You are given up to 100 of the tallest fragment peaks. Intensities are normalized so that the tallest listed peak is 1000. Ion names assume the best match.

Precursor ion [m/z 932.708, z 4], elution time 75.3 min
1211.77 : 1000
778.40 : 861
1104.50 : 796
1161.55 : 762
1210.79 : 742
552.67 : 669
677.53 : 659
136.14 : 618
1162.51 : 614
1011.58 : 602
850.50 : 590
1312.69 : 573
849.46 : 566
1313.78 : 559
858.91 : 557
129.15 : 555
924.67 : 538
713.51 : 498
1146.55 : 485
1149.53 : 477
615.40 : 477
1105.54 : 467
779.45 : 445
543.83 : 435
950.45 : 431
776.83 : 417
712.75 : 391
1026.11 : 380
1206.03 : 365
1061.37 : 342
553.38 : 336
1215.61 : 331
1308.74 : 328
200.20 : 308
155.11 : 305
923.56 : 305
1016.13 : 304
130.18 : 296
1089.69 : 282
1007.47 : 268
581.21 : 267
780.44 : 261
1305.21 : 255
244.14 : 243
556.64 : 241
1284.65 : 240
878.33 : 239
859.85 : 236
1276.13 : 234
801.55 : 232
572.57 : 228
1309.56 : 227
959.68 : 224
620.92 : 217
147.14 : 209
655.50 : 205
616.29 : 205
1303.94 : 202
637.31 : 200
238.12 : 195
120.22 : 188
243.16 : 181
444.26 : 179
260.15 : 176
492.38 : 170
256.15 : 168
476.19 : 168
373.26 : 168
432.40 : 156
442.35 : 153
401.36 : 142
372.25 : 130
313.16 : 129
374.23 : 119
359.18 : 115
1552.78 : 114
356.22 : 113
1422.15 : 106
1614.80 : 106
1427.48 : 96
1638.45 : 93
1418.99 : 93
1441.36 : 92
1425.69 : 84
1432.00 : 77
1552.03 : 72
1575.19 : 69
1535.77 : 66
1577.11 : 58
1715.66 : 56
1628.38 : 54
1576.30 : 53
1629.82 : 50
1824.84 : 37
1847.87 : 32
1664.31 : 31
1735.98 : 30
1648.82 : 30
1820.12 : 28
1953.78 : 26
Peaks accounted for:
147.14: y1 +K
260.15: y2 +I
373.26: y3 +L
444.26: y4 +A
615.40: y6 +GN
778.40: y7 +Y
849.46: y8 +A
950.45: y9 +T
1007.47: y10 +G
1104.50: y11 +P
1161.55: y12 +G
581.21: y12 2+
200.20: b2 +KA
492.38: b9 2+
556.64: b10 2+ +E
620.92: b11 2+ +Q
677.53: b12 2+ +L
712.75: b13 2+ +A
1552.78: b14 +Q
858.91: b15 2+ +Y
1210.79: b22 2+
1312.69: b24 2+ +FG
243.16: y2-NH3
1535.77: b14-NH3
1016.13: b18-H2O 2+
356.22: y3-NH3 or a4
776.83: b14 2+ or y15 2+
1308.74: y13 or y25 2+
120.22: immonium F
136.14: immonium Y
616.29: y6 isotope
779.45: y7 isotope
1105.54: y11 isotope
1162.51: y12 isotope
Candidate sequences: {"KAPSRLNSEEQLAQYMSDAGNEFGPGTAYGNALIK": 0.99}
Bond coverage: 20 of 34
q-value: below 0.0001
Source protein: Endophilin-B1 (sh3glb1.S, A0A8J1N0I5)
Protein's organism: Xenopus laevis
Precursor neutral mass: 3726.803 Da

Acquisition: Sample from Xenopus laevis. Sample conditions: material: egg extract; extract: biotinylated H3.3 N-terminal tail peptide pull-down, streptavidin beads. The enzyme used for digestion was trypsin. Recorded with HCD fragmentation (instrument: Orbitrap Fusion). Fragment masses are of low resolution, good to about 0.5 m/z.